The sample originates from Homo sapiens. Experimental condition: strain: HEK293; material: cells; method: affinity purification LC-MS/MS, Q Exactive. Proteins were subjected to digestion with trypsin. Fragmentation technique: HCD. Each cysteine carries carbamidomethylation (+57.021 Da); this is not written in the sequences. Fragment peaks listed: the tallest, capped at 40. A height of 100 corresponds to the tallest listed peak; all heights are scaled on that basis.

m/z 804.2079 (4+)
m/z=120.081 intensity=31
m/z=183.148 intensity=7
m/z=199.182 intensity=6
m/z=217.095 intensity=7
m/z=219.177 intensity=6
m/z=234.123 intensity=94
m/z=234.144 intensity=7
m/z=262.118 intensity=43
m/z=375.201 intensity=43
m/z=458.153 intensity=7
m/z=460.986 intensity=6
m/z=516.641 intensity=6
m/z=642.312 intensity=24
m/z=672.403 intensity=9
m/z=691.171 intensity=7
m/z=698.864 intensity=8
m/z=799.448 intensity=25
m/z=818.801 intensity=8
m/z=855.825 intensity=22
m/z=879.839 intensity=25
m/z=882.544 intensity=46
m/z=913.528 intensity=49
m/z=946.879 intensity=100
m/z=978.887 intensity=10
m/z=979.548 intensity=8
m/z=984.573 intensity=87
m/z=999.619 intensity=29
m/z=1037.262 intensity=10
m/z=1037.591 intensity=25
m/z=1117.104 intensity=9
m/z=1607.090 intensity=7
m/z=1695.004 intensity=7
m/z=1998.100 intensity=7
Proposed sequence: NFLTTAIRPHGIFGPRDPQLVPILIEAAR via the M+1 peak
How sure: tentative, 60%
Other contenders: none in contention
Peak assignments:
m/z=120.081 intensity=31 assignment=F immonium
m/z=183.148 intensity=7 assignment=unknown
m/z=199.182 intensity=6 assignment=unknown
m/z=217.095 intensity=7 assignment=unknown
m/z=219.177 intensity=6 assignment=unknown
m/z=234.123 intensity=94 assignment=a2
m/z=234.144 intensity=7 assignment=unknown
m/z=262.118 intensity=43 assignment=b2
m/z=375.201 intensity=43 assignment=b3
m/z=458.153 intensity=7 assignment=unknown
m/z=460.986 intensity=6 assignment=unknown
m/z=516.641 intensity=6 assignment=unknown
m/z=642.312 intensity=24 assignment=unknown
m/z=672.403 intensity=9 assignment=y6
m/z=691.171 intensity=7 assignment=unknown
m/z=698.864 intensity=8 assignment=unknown
m/z=799.448 intensity=25 assignment=p-H2O^4
m/z=818.801 intensity=8 assignment=unknown
m/z=855.825 intensity=22 assignment=y23^3
m/z=879.839 intensity=25 assignment=unknown
m/z=882.544 intensity=46 assignment=y8
m/z=913.528 intensity=49 assignment=unknown
m/z=946.879 intensity=100 assignment=y26^3
m/z=978.887 intensity=10 assignment=unknown
m/z=979.548 intensity=8 assignment=unknown
m/z=984.573 intensity=87 assignment=y27^3
m/z=999.619 intensity=29 assignment=unknown
m/z=1037.262 intensity=10 assignment=unknown
m/z=1037.591 intensity=25 assignment=unknown
m/z=1117.104 intensity=9 assignment=unknown
m/z=1607.090 intensity=7 assignment=unknown
m/z=1695.004 intensity=7 assignment=unknown
m/z=1998.100 intensity=7 assignment=unknown